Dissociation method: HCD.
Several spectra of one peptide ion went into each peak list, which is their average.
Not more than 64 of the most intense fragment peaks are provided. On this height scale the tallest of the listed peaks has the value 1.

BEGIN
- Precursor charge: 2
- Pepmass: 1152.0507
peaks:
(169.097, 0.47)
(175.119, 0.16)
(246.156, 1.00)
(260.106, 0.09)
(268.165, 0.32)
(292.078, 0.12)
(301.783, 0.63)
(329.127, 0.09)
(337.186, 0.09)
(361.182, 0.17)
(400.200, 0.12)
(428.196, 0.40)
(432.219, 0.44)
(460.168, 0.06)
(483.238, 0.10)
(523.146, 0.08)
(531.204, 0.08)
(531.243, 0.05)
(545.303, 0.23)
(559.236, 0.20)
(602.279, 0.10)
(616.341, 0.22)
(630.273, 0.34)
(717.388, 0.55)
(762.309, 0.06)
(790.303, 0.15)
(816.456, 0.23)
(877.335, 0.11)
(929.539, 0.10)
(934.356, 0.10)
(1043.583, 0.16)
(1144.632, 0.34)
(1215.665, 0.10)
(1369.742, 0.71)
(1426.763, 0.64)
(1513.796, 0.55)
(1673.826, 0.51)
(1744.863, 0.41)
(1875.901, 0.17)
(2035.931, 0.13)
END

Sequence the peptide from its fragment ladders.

Precursor m/z 1152.0507, charge 2+, neutral mass 2302.087 Da.

y ions: C-terminus first, starting mass water plus a proton (19.018):
y1 175.119: +156.101 = R
y2 246.156: +71.037 = A
y3 361.182: +115.026 = D
y4 432.219: +71.037 = A
y5 545.303: +113.084 = L/I
y6 616.341: +71.038 = A
y7 717.388: +101.047 = T
y8 816.456: +99.068 = V
y9 929.539: +113.083 = L/I
y10 1043.583: +114.044 = N
y11 1144.632: +101.049 = T
y12 1215.665: +71.033 = A
y14 1369.742: +154.077 = a gap, perhaps G + P
y15 1426.763: +57.021 = G
y16 1513.796: +87.033 = S
y ion 1673.826: +160.030 = a gap, perhaps C + G
y ion 1744.863: +71.037 = A
y ion 1875.901: +131.038 = M
y ion 2035.931: +160.030 = a gap, perhaps C + G
Intact peptide (MH+) less the final y ion: 267.16 = a stretch that the mass alone does not identify

b series, read from the N-terminus, beginning at a proton (1.007):
b2 169.097: +168.090 = a gap, perhaps A + P
b3 268.165: +99.068 = V
b ion 428.196: +160.031 = a gap, perhaps C + G
b ion 559.236: +131.040 = M
b ion 630.273: +71.037 = A
b ion 790.303: +160.030 = a gap, perhaps C + G
b ion 877.335: +87.032 = S
b ion 934.356: +57.021 = G

So far the sequence reads [168.090]V[160.031]MA[160.030]SG[154.077]ATNLVTALADAR, with masses in place of the unread parts. Leu and Ile weigh the same, so both are written L.

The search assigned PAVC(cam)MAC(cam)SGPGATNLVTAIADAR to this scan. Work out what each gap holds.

168.090 = PA (calculated 168.090)
160.031 = C(cam) (calculated 160.031)
160.030 = C(cam) (calculated 160.031)
154.077 = PG (calculated 154.074)
Total: 2302.087 Da calculated, 2302.087 Da from the precursor.

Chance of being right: 0.99
Peaks accounted for:
175.119: y_1+
246.156: y_2+
361.182: y_3+
432.219: y_4+
545.303: y_5+
616.341: y_6+
717.388: y_7+
816.456: y_8+
929.539: y_9+
1043.583: y_10+
1144.632: y_11+
1215.665: y_12+
1369.742: y_14+
1426.763: y_15+
1513.796: y_16+
1673.826: y_17+
1744.863: y_18+
1875.901: y_19+
2035.931: y_20+
169.097: b_2+
268.165: b_3+
428.196: b_4+
559.236: b_5+
630.273: b_6+
790.303: b_7+
877.335: b_8+
934.356: b_9+
400.200: a_4+
531.243: a_5+
602.279: a_6+
762.309: a_7+
260.106: VC(cam) internal
292.078: C(cam)M internal
523.146: C(cam)MAC(cam) internal